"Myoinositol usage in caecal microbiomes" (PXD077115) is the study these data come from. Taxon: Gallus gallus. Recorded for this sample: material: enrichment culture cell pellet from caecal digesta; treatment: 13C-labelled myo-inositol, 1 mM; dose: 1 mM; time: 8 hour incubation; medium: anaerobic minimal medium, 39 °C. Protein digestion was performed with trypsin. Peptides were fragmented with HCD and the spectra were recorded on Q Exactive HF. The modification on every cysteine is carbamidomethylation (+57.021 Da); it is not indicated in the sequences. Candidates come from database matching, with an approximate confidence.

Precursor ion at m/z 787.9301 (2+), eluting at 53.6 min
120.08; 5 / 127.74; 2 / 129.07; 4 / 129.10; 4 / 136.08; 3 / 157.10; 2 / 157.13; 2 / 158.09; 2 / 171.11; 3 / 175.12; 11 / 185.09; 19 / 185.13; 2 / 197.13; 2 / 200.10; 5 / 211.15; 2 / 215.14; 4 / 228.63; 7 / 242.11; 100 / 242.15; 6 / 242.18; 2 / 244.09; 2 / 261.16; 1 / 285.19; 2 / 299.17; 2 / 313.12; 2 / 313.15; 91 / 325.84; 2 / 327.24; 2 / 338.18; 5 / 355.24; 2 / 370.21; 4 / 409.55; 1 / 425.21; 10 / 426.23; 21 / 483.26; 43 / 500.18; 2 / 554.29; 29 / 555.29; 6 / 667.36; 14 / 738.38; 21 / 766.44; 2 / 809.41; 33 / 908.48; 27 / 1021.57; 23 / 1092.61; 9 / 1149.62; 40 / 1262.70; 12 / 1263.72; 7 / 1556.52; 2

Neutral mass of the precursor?
The calculation (m/z − 1.00728) × 2 returns 1573.846 Da.

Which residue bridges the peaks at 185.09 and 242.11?
The step is 57.02; glycine (G) has residue mass 57.02 and matches it.

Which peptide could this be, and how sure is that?
[Acetyl]-AAGALGALVAALESYR
Confidence in the match: confident
Not ruled out: none found

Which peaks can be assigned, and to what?
129.07: int AG, 136.08: immonium Y, 157.10: a2, 157.13: int AL-CO, 158.09: y1-NH3, 171.11: int LG, 175.12: y1, 185.09: b2, 185.13: int AL, 200.10: int AGA, 242.11: b3, 242.15: int GAL, 299.17: int GALG, 313.15: b4, 338.18: y2, 355.24: int LGAL, 425.21: y3, 426.23: b5, 483.26: b6, 554.29: b7, 738.38: y6, 766.44: b9, 809.41: y7, 908.48: y8, 1021.57: y9, 1092.61: y10, 1149.62: y11, 1262.70: y12

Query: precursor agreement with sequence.
From the calculated m/z, 787.9305, an error of -0.5 ppm follows.